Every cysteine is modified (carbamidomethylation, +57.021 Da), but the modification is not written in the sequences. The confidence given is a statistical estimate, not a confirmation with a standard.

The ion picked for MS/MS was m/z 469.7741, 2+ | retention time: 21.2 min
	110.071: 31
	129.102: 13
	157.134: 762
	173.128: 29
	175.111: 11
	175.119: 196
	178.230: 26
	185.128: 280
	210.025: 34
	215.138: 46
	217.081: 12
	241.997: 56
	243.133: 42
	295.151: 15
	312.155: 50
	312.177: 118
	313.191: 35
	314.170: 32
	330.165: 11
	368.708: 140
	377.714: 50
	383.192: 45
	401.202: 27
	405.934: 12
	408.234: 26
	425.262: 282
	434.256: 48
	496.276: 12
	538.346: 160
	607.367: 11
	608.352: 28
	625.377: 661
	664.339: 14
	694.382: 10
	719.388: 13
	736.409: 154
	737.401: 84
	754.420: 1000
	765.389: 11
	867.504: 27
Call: ALESILHR
Confidence: 99%
Precursor error: -0.9 ppm
Intensity explained: 93%
Bonds covered: 7 of 7
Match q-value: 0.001
Protein match: Epidermal growth factor receptor (EGFR, P00533)
Position in protein: 882-889
Organism: Homo sapiens
Cleavage: one end was not made by the enzyme
Order taken from the database: none
Fragment ions: {"immonium H": 110.071, "a2": 157.134, "y1": 175.119, "b2": 185.128, "int. LE-CO": 215.138, "int. ES": 217.081, "int. LE": 243.133, "y2-NH3": 295.151, "int. LES-H2O": 312.155, "y2": 312.177, "y5++": 313.191, "b3": 314.170, "int. LES": 330.165, "y6-H2O++": 368.708, "y6++": 377.714, "b4-H2O": 383.192, "b4": 401.202, "y3-NH3": 408.234, "y3": 425.262, "y7++": 434.256, "b5-H2O": 496.276, "y4": 538.346, "y5-H2O": 607.367, "y5-NH3": 608.352, "y5": 625.377, "y6-H2O": 736.409, "y6": 754.420, "y7": 867.504}

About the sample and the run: The material is from Homo sapiens. Sample conditions: material: EGFR immunoprecipitate from colorectal cancer cells (in-gel digest); extract: EGFR immunoprecipitation, ~170 kDa gel band. Protease: trypsin. Fragmentation was carried out by HCD, with Orbitrap Fusion as the instrument.